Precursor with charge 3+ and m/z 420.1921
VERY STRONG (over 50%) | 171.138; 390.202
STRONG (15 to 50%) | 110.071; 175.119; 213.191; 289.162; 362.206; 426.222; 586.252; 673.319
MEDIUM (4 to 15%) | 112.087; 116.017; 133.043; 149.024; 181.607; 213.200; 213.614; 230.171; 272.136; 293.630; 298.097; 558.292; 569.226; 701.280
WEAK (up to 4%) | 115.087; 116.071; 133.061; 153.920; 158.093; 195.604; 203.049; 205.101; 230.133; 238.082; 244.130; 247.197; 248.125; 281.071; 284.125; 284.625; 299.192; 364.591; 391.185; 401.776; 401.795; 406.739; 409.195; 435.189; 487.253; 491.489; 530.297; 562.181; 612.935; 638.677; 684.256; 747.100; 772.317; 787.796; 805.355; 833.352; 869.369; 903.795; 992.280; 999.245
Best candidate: (+229.16)-C(+57.02)PADC(+57.02)HNR [very strong, 99%]
Modifications: a TMT 6/10/11-plex tag on the N-terminus, carbamidomethylation on C1 and carbamidomethylation on C5
Cleavages seen: 7 of 7
Source protein: Tenascin (TNC, P24821)
Order not fixed by the main ion series: none
Peak annotations:
- 110.071: H immonium
- 112.087: R-NH3 immonium
- 133.043: C(cam) immonium
- 158.093: y1-NH3
- 175.119: y1
- 205.101: y3-NH3 2+
- 213.614: y3 2+
- 230.171: tag ion
- 272.136: y2-NH3
- 284.125: int. PAD
- 289.162: y2
- 293.630: y4 2+
- 298.097: int. C(+57.02)H
- 362.206: a1
- 390.202: b1
- 409.195: y3-NH3
- 426.222: y3
- 435.189: y7 2+
- 487.253: b2
- 530.297: a3
- 558.292: b3
- 569.226: y4-NH3
- 586.252: y4
- 673.319: b4
- 684.256: y5-NH3
- 701.280: y5
- 772.317: y6
- 805.355: a5
- 833.352: b5
- 869.369: y7

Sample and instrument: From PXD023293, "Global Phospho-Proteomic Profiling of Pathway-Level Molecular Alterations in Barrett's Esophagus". Sampled organism(s): Homo sapiens. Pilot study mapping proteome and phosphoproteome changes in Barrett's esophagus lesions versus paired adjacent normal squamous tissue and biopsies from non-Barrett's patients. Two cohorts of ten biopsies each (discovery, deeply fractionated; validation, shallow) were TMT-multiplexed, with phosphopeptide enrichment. Sample conditions: material: esophageal biopsy; multiplexed: Barrett's esophagus, paired adjacent normal and non-Barrett's control biopsies. Proteins were proteolysed with trypsin. The mass spectrometer used for acquisition was Q Exactive HF-X. Multiply charged fragments may be listed at their singly charged m/z, since the data were charge-deconvoluted.